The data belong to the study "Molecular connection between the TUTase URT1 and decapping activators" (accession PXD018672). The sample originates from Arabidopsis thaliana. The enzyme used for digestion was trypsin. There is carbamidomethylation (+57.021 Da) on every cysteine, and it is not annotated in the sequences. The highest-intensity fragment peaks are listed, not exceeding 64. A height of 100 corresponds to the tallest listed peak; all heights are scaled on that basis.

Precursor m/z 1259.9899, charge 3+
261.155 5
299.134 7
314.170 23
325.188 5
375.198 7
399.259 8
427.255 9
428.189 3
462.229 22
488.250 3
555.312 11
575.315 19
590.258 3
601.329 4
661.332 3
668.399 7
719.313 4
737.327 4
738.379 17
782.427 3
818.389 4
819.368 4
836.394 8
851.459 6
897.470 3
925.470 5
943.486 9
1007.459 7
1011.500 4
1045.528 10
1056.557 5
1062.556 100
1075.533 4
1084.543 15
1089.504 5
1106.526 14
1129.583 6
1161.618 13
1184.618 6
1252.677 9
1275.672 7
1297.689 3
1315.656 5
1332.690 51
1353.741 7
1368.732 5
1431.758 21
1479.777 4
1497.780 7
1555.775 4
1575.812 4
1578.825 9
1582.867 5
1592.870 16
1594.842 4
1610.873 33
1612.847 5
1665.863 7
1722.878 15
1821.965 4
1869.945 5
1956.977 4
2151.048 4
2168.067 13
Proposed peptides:
  LEAIQINDNKLTGSIPNSFGSFVGNVPNLYLSNNK [0.99]
PTMs: none | Molecular formula: C168H265N45O54 | Monoisotopic mass: 3776.9374 Da | Mass error: +2.8 ppm | Cleavages seen: 26 of 34 | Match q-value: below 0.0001 | Order not shown by the fragments: L1-A3, N7-D8, K10-L11, G13-S14, P16-N17, P27-N28, N34-K35
Explained peaks:
261.16: y2 +NK
375.20: y3 +N
462.23: y4 +S
575.32: y5 +L
738.38: y6 +Y
851.46: y7 +L
1062.56: y9 +PN
1161.62: y10 +V
1275.67: y11 +N
1332.69: y12 +G
1431.76: y13 +V
1578.83: y14 +F
1665.86: y15 +S
1722.88: y16 +G
1869.95: y17 +F
1956.98: y18 +S
2168.07: y20 +PN
1084.54: y20++
1555.78: y29++
314.17: b3 +LEA
427.26: b4 +I
555.31: b5 +Q
668.40: b6 +I
897.47: b8 +ND
1011.50: b9 +N
1252.68: b11 +KL
1353.74: b12 +T
1497.78: b14 +GS
1610.87: b15 +I
1821.97: b17 +PN
1045.53: y9-NH3
1315.66: y12-NH3
2151.05: y20-NH3
1075.53: y20-H2O++
1479.78: b14-H2O
1592.87: b15-H2O
399.26: a4
1582.87: a15
299.13: internal-PNS
325.19: internal-IPN
488.25: internal-PNLY
590.26: internal-PNSFGS
601.33: internal-PNLYL